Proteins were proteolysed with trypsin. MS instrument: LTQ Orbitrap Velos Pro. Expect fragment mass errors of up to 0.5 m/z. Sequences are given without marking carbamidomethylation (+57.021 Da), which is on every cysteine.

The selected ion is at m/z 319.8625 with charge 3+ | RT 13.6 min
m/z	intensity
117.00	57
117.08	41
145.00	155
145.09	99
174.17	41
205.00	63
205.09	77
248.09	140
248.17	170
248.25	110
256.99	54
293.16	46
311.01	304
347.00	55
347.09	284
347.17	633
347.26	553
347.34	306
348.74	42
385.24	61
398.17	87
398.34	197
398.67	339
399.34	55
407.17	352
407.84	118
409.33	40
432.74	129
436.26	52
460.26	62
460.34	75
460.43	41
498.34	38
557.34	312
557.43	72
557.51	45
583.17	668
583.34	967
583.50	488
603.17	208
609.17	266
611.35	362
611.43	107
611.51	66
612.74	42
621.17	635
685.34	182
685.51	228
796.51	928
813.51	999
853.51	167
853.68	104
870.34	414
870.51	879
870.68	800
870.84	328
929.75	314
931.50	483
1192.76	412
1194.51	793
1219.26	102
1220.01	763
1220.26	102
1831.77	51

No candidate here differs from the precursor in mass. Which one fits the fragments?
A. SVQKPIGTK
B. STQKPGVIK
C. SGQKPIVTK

C.

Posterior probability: 99%
Ions assigned: 117.00 (a2), 145.00 (b2), 174.17 (y3²⁺), 248.17 (y2), 347.17 (y3), 398.34 (y7-H2O²⁺), 407.17 (y7²⁺), 436.26 (y8²⁺), 460.34 (y4), 498.34 (b5), 557.34 (y5), 611.35 (b6), 685.51 (y6), 813.51 (y7), 853.51 (y8-NH3), 870.51 (y8)